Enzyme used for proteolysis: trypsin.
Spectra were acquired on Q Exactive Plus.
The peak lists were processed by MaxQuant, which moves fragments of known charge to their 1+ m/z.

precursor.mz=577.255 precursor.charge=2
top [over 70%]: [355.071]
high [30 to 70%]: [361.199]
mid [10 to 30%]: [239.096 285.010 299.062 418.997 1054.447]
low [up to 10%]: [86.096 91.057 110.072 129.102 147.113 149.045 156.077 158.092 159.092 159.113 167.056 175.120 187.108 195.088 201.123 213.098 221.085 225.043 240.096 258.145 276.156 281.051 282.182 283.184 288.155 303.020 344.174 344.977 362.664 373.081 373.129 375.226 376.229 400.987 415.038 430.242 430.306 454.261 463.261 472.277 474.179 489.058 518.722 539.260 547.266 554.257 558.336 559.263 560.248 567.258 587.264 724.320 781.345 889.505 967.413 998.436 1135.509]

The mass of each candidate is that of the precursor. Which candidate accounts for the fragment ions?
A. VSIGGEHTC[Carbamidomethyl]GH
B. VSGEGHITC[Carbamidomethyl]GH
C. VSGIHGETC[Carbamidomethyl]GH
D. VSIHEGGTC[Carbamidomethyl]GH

Select B (VSGEGHITC[Carbamidomethyl]GH). Series b and y, matched ions: 8 for A, 13 for B, 8 for C and 8 for D.

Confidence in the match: confident
Ion assignments:
* 86.10 = Imm-L/I
* 110.07 = Imm-H
* 156.08 = y1
* 159.11 = a2
* 187.11 = b2
* 195.09 = y2-H2O
* 213.10 = y2
* 362.66 = y6²⁺
* 373.13 = y3
* 474.18 = y4
* 518.72 = y10-H2O²⁺
* 539.26 = a6
* 567.26 = b6
* 587.26 = y5
* 724.32 = y6
* 781.35 = y7
* 967.41 = y9
* 998.44 = b10
* 1054.45 = y10